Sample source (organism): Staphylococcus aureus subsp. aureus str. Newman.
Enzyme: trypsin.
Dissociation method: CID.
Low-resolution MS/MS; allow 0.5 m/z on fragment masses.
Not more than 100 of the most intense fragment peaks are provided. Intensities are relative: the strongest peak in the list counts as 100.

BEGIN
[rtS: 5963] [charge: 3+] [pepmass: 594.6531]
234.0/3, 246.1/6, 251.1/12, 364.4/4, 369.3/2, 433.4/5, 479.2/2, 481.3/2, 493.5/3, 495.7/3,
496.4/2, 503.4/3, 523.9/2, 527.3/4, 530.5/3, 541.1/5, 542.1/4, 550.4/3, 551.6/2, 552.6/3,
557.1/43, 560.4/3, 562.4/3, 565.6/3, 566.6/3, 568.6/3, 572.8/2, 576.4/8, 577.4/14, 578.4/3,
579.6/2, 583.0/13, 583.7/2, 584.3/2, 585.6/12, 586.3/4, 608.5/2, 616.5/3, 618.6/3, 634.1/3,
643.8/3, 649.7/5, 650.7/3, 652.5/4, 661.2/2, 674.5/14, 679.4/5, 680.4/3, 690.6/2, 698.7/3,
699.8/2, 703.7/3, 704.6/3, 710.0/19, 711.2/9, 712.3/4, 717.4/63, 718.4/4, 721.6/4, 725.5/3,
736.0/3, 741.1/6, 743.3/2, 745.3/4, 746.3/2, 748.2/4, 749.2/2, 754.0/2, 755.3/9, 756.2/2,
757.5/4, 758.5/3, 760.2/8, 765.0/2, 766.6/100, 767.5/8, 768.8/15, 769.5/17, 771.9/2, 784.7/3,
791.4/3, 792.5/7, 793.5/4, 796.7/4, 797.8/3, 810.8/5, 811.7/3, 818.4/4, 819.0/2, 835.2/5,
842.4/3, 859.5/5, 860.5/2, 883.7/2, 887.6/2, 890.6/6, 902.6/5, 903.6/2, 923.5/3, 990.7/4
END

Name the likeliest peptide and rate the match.
LHIDEALMNELKEVK
Confidence: 0.99

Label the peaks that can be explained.
y2 +VK: 246.1
y4 +KE: 503.4
y5 +L: 616.5
y7 +NE: 859.5
y12²⁺: 710.0
y13²⁺ +I: 766.6
y14³⁺ +H: 557.1
b2 +LH: 251.1
b4 +ID: 479.2
b6 +EA: 679.4
b7 +L: 792.5
b8 +M: 923.5
b13²⁺: 768.8
b7 isotope: 793.5
y7 isotope: 860.5

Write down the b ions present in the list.
b2, b4, b6, b7, b8 and b13.